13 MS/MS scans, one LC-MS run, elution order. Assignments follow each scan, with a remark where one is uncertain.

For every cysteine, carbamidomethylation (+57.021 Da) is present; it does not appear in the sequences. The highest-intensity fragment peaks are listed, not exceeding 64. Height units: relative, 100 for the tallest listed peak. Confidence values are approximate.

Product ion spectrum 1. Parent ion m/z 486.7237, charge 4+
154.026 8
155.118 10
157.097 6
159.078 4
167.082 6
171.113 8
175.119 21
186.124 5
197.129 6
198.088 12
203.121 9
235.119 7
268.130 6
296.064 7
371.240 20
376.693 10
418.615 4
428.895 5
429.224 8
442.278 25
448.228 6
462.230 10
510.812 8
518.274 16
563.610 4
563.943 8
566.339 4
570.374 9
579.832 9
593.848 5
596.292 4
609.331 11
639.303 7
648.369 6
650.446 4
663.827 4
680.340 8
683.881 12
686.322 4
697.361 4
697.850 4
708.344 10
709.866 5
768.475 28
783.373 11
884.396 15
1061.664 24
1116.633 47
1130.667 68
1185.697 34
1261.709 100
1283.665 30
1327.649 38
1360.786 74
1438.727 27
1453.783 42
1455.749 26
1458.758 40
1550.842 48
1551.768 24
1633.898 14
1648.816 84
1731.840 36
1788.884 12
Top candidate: GGT[+79.9663]PSASTRNS[+79.9663]PTKAPVR [70%]; or GGT[+79.9663]PSAS[+79.9663]TRNSPTKAPVR [20%]; or GGT[+79.9663]PSAST[+79.9663]RNSPTKAPVR [5%]
Too few site-determining ions to place the modification firmly.
From protein: Dihydropyrimidinase-related protein 3 (LOC113063822, A0A6P6LZU9)
Fragment annotation, taking the likeliest candidate: y1 (175.119), y3 2+ (186.124), b3-H3PO4 (198.088), b3 (296.064), y3 (371.240), y4 (442.278), prec-H3PO4 4+ (462.230), y5 (570.374), y12-H3PO4 2+ (648.369), y13-H3PO4 2+ (683.881), y7 (768.475), y14-H3PO4 (1453.783), y15-H3PO4 (1550.842), y14 (1551.768), y15 (1648.816), y17-H3PO4 (1788.884)

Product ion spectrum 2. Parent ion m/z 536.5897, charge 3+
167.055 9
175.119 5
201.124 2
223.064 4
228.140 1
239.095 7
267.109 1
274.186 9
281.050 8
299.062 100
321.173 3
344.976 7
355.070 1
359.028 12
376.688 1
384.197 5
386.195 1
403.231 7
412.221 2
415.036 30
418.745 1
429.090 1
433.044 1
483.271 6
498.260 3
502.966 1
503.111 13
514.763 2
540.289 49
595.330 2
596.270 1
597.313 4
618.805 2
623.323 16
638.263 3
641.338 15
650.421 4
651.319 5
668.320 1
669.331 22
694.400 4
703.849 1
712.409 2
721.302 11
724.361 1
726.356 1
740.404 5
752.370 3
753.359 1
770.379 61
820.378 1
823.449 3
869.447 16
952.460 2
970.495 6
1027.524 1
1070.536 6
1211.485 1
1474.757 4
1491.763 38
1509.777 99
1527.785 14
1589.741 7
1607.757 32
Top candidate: RTGS[+79.9663]VGTVTEHEVR [80%]; or RT[+79.9663]GSVGTVTEHEVR [20%]
Too few site-determining ions to place the modification firmly.
Fragment annotation, taking the likeliest candidate: y1 (175.119), y2 (274.186), b7-H3PO4 2+ (321.173), y6-H2O 2+ (376.688), b4-H3PO4 (384.197), y3 (403.231), b5-H3PO4 (483.271), y4 (540.289), b12-H3PO4 2+ (618.805), b6 (638.263), b7-H3PO4 (641.338), y5-H2O (651.319), y5 (669.331), b7-H2O (721.302), b8-H3PO4 (740.404), y6-H2O (752.370), y6-NH3 (753.359), y6 (770.379), b8-H2O (820.378), y7 (869.447), y8 (970.495), y9 (1027.524), prec (1607.757)

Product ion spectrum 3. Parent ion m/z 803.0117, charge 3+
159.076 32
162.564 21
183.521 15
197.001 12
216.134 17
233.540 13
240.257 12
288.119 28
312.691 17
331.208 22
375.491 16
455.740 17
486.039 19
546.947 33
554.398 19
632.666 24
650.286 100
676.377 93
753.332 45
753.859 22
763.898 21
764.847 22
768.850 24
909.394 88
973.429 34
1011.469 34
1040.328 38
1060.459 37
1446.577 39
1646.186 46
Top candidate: SAESSGAGVSKPSDGCSS[+79.9663]PTFGVR [70%]; or SAESSGAGVSKPSDGCS[+79.9663]SPTFGVR [15%]; or other [15%]
Too few site-determining ions to place the modification firmly.
From protein: Plakophilin-4-like isoform X1 (LOC113093118, A0A6P6P1G9)
Fragment annotation, taking the likeliest candidate: b2 (159.076), int. SK (216.134), b3 (288.119), y3 (331.208), y6 (676.377), y17 2+ (909.394), y19 2+ (973.429), y21-H3PO4 2+ (1011.469), y21 2+ (1060.459), y13 (1446.577)

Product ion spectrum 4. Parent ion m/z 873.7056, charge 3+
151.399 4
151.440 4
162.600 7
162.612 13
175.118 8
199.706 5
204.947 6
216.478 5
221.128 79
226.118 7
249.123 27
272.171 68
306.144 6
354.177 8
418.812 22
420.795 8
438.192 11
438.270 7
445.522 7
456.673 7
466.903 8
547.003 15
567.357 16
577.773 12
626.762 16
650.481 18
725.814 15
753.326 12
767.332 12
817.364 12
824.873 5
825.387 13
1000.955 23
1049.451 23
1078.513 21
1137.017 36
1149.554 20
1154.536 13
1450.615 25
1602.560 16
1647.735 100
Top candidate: TFGESPQQLT[+79.9663]PTPTEGDGEKS[+79.9663]PR [85%]; or other [15%]
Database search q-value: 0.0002
Fragment annotation: y1 (175.118), a2 (221.128), int. PQ (226.118), b2 (249.123), y2 (272.171), b3 (306.144), int. PQQ (354.177), y11-H3PO4 2+ (577.773), y11 2+ (626.762), y13 2+ (725.814), y6 (753.326), y14-H3PO4 2+ (767.332), y18 2+ (1049.451), y11-H3PO4 (1154.536), y13 (1450.615)

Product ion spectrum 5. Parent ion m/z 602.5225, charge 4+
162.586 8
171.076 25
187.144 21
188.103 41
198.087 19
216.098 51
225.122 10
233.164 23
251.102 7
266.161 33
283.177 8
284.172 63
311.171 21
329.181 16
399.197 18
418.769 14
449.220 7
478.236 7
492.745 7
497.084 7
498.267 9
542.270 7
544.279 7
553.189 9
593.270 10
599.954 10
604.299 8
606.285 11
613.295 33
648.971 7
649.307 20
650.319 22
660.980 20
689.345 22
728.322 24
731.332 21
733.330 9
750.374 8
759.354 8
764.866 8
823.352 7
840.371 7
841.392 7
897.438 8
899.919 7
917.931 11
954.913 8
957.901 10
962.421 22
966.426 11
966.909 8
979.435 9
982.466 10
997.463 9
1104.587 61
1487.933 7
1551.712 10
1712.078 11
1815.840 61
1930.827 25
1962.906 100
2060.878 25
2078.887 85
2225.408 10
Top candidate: NTLFGTFHVAHSS[+79.9663]SLDDVDHK [35%]; or NTLFGTFHVAHSSS[+79.9663]LDDVDHK [35%]; or NTLFGTFHVAHS[+79.9663]SSLDDVDHK [20%]
Too few site-determining ions to place the modification firmly.
Fragment annotation, taking the likeliest candidate: a2 (188.103), b2-H2O (198.087), b2 (216.098), y2-H2O (266.161), y2 (284.172), b3-H2O (311.171), b3 (329.181), y3 (399.197), y4 (498.267), b11-H2O 2+ (604.299), y5 (613.295), y6 (728.322), y19 3+ (731.332), y14-H3PO4 2+ (764.866), y17-NH3 2+ (957.901), y17 2+ (966.426), y9-H3PO4 (997.463), y18-H2O (2060.878), y18 (2078.887)

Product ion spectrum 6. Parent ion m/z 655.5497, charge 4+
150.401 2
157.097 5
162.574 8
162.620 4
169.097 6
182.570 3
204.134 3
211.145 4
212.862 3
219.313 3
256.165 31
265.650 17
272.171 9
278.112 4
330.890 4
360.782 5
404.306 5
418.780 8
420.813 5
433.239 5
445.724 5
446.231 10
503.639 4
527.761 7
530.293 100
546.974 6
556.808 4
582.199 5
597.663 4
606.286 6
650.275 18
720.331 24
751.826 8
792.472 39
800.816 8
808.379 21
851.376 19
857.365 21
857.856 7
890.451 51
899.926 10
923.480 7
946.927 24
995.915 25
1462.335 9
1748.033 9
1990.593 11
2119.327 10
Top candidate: S[+79.9663]QSQHELDEHLSELYNVPAASGK [45%]; or SQS[+79.9663]QHELDEHLSELYNVPAASGK [25%]; or SQSQHELDEHLS[+79.9663]ELYNVPAASGK [20%]
Too few site-determining ions to place the modification firmly.
Fragment annotation, taking the likeliest candidate: y2 (204.134), y6 2+ (265.650), y5 (433.239), y6 (530.293), b13-H3PO4 2+ (751.826), b13 2+ (800.816), b14-H3PO4 2+ (808.379), b14 2+ (857.365), b16-H3PO4 2+ (946.927), b16 2+ (995.915)

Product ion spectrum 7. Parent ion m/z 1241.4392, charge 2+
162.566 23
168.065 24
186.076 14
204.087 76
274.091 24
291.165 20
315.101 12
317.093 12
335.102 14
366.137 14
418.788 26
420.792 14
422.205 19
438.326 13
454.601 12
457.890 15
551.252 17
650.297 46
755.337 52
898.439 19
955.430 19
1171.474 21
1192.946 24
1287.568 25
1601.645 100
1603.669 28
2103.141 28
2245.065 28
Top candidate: SSCSEYS[+79.9663]PSMDSEAEGFEMGSK [60%]; or SSCS[+79.9663]EYSPSMDSEAEGFEMGSK [15%]; or SSCSEY[+79.9663]SPSMDSEAEGFEMGSK [5%]; or other [20%]
Too few site-determining ions to place the modification firmly.
Fragment annotation, taking the likeliest candidate: y3 (291.165), b3-H2O (317.093), b3 (335.102), y4 (422.205), y5 (551.252), y7 (755.337), y9 (955.430), y11 (1171.474), y15 (1601.645)

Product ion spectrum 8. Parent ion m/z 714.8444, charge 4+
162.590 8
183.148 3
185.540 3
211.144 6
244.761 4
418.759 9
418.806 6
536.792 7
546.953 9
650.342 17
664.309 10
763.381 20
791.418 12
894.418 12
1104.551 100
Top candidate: RNSTVQKQES[+79.9663]CQIIPLMVESCIR [25%]; or RNS[+79.9663]TVQKQESCQIIPLMVESCIR [20%]; or RNST[+79.9663]VQKQESCQIIPLMVESCIR [10%]; or other [45%]
Too few site-determining ions to place the modification firmly.
Fragment annotation, taking the likeliest candidate: int. IP-CO (183.148), int. IP (211.144), y5 (664.309), y6 (763.381), y7 (894.418), y9 (1104.551)

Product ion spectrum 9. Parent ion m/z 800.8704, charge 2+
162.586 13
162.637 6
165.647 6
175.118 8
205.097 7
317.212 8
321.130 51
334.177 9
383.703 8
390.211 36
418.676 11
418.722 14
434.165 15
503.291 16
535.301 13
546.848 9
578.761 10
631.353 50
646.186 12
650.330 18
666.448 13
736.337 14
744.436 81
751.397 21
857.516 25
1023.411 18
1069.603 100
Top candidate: YS[+79.9663]SNPDILQLGTGR [50%]; or YSS[+79.9663]NPDILQLGTGR [45%]
Too few site-determining ions to place the modification firmly.
Fragment annotation, taking the likeliest candidate: y1 (175.118), y4 (390.211), b4-H3PO4 (434.165), y5 (503.291), y10 2+ (535.301), y6 (631.353), y7 (744.436), y8 (857.516), y10 (1069.603)

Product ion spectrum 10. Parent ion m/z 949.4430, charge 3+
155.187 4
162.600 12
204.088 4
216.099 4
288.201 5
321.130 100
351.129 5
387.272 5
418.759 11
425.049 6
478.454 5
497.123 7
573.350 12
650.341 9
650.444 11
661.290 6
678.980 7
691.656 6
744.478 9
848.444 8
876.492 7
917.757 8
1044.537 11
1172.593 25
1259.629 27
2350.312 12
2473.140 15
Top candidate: GSVSS[+79.9663]PHGSPTLSGQQSGANEDIWVLR [25%]; or GSVSSPHGS[+79.9663]PTLSGQQSGANEDIWVLR [15%]; or GSVS[+79.9663]SPHGSPTLSGQQSGANEDIWVLR [5%]; or GS[+79.9663]VSSPHGSPTLSGQQSGANEDIWVLR [5%]; or other [50%]
Too few site-determining ions to place the modification firmly.
Fragment annotation, taking the likeliest candidate: y2 (288.201), y3 (387.272), y4 (573.350), y8 (1044.537), y10 (1172.593), y11 (1259.629)

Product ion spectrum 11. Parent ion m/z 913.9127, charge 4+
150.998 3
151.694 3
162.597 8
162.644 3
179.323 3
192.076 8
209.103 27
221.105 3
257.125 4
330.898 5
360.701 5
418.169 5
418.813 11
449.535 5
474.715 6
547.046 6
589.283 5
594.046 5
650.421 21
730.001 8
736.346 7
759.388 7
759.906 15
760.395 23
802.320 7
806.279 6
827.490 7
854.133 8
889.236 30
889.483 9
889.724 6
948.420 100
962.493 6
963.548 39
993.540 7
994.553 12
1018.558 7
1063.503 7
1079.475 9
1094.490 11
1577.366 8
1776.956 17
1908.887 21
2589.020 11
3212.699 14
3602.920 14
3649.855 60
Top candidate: AHPNIHFSVMHPGWVDT[+79.9663]PTIANAMPDFHSSMK [35%]; or AHPNIHFS[+79.9663]VMHPGWVDTPTIANAMPDFHSSMK [15%]; or AHPNIHFSVMHPGWVDTPT[+79.9663]IANAMPDFHSSMK [10%]; or other [40%]
Too few site-determining ions to place the modification firmly.
Fragment annotation, taking the likeliest candidate: b2 (209.103), int. ANA (257.125), y8 2+ (474.715), y5 (589.283), y6 (736.346), y8 (948.420), y9 (1079.475), b19-NH3 2+ (1094.490), b17-H3PO4 (1908.887)

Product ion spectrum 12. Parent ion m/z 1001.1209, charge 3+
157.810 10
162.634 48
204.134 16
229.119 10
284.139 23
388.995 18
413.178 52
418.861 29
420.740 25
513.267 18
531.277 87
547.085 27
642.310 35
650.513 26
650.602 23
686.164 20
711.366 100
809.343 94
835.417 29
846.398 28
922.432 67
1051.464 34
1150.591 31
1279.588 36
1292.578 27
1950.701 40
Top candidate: SKDLYDLSEVCPWEVEELPT[+79.9663]PTEGK [90%]
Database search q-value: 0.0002
Fragment annotation: y2 (204.134), int. DL (229.119), int. PW (284.139), y5-H2O (513.267), y5 (531.277), y7-H3PO4 (711.366), y7 (809.343), b7 (835.417), y14 2+ (846.398), y8 (922.432), y9 (1051.464), y11 (1279.588), b11-H2O (1292.578)

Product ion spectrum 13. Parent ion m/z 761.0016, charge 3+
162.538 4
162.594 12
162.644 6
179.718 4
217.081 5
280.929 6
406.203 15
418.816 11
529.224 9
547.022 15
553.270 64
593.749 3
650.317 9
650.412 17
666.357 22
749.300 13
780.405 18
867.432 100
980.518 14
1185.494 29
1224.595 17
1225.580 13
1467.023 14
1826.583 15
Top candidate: GSRT[+79.9663]PTS[+79.9663]PLDELSNLFSSGR [40%]; or GS[+79.9663]RTPTS[+79.9663]PLDELSNLFSSGR [20%]; or GSRTPT[+79.9663]S[+79.9663]PLDELSNLFSSGR [10%]; or GS[+79.9663]RT[+79.9663]PTSPLDELSNLFSSGR [10%]; or other [20%]
Too few site-determining ions to place the modification firmly.
Fragment annotation, taking the likeliest candidate: y4 (406.203), y5 (553.270), y6 (666.357), b7-H3PO4 (749.300), y7 (780.405), y8 (867.432), y9 (980.518), y11 (1224.595)

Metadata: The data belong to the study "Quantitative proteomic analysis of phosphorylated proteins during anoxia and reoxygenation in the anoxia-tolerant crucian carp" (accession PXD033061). Species: Carassius carassius. Experimental condition: material: brain; extract: phosphopeptides (TiO2 enrichment). For digestion, trypsin was used. Mass spectrometer used: Q Exactive.